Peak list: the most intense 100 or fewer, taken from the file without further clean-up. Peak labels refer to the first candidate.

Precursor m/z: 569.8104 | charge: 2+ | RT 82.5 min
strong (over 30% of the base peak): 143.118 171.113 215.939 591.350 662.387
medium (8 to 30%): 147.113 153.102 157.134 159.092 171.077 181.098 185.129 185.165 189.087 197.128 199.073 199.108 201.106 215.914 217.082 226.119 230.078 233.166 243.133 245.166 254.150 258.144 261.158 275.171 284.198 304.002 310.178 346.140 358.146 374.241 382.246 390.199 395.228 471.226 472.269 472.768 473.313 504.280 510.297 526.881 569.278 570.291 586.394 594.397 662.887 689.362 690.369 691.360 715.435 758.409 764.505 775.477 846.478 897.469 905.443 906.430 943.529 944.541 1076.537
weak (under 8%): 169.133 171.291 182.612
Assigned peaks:
147.113,y(1)
395.228,y(3)
591.350,y(5)
662.387,y(6)
775.477,y(7)
217.082,b(2)
199.073,b(2)-H2O
346.140,b(3)-H2O
189.087,a(2)
Best candidate: ESFLAPVFTK
Confidence: 0.99
Mods: none; Chemical formula: C55H83N11O15; Monoisotopic mass: 1137.6070 Da; Error: -0.7 ppm; Matched intensity: 15%; Bond coverage: 6 of 9; Protein match: Chromodomain helicase DNA binding protein 6 (CHD6, A0A3Q1N132); Species: Bos taurus
Looks chimeric with: VAIVKPGVPMEIVLNK (3+, m/z 569.68): b(2) 171.113, y(2) 261.158, b(3) 284.198, y(3) 374.241, y(5) 586.394, y(6) 715.435, b(8) 764.505, y(7) 846.478, y(8) 943.529

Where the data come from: The biological source of the sample is Bos taurus. Enzyme: trypsin. Fragmentation: HCD; instrument: Q Exactive.